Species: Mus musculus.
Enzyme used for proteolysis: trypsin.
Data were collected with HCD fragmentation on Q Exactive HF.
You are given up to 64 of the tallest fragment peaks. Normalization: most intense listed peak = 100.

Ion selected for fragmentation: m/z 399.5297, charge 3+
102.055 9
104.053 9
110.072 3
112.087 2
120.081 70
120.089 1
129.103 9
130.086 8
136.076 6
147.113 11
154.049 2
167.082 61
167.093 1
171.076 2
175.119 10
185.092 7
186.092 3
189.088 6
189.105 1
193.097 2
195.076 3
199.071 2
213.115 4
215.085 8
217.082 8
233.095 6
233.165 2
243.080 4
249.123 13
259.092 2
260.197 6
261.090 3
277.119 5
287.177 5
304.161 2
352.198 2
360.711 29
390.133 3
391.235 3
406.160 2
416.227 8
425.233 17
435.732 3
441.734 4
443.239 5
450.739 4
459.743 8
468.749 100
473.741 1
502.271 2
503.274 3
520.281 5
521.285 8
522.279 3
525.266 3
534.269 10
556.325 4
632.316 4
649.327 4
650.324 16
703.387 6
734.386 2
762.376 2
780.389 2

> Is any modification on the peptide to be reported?
No, nothing to report.

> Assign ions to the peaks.
a1	102.055
imm(M)	104.053
imm(R-NH3)	112.087
imm(F)	120.081
y1	175.119
internal-SE-CO	189.088
internal-SE-H2O	199.071
internal-SE	217.082
a2	233.095
b2-H2O	243.080
internal-EF-CO	249.123
b2	261.090
internal-EF	277.119
y4^2	287.177
y2	304.161
y5-NH3^2	352.198
y5^2	360.711
y6-H2O^2	416.227
y6^2	425.233
y3-NH3	443.239
y7-H2O^2	459.743
y7^2	468.749
y8-H2O^2	525.266
y8^2	534.269
y4-NH3	556.325
y5-NH3	703.387

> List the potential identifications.
EMSEFIRER - 99%

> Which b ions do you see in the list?
b2.

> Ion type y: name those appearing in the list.
y1, y2, y4, y5, y6, y7 and y8.

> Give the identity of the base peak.
Ion: y7^2. m/z: 468.749. Corresponds to the last 7 residues (SEFIRER), charge 2+.

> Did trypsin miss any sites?
Yes, 1: after R7.